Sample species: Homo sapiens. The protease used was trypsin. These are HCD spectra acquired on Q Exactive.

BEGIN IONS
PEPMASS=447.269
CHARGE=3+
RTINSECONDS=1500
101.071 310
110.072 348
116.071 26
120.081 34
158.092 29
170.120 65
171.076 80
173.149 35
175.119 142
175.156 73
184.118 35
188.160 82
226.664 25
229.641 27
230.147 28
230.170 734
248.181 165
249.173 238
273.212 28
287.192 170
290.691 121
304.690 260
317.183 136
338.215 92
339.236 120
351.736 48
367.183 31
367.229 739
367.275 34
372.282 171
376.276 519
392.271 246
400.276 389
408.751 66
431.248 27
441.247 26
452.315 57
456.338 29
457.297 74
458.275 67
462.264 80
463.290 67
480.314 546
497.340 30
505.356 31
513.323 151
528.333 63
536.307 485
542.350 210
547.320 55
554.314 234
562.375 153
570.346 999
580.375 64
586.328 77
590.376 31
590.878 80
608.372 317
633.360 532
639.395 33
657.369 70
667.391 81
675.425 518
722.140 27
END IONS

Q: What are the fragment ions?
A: 376.276 (y1+ +K[TMT6plex]); 536.307 (y2+ +C[Carbamidomethyl]); 633.360 (y3+ +P); 317.183 (y3++); 367.229 (b1+ +[TMT6plex]-H); 184.118 (b1++); 480.314 (b2+ +L); 608.372 (b3+ +Q); 304.690 (b3++); 339.236 (a1+); 452.315 (a2+); 580.375 (a3+); 101.071 (imm. Q); 110.072 (imm. H); 230.170 (tag ion)

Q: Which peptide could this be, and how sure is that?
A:
* [TMT6plex]-HLQVPC[Carbamidomethyl]K[TMT6plex] (confidence 98%)

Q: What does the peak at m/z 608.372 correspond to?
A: What appears at m/z 608.372 is b3+, namely the first 3 residues (HLQ), charge 1+.

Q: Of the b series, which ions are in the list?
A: b1, b2 and b3.

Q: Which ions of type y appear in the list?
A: y1, y2 and y3.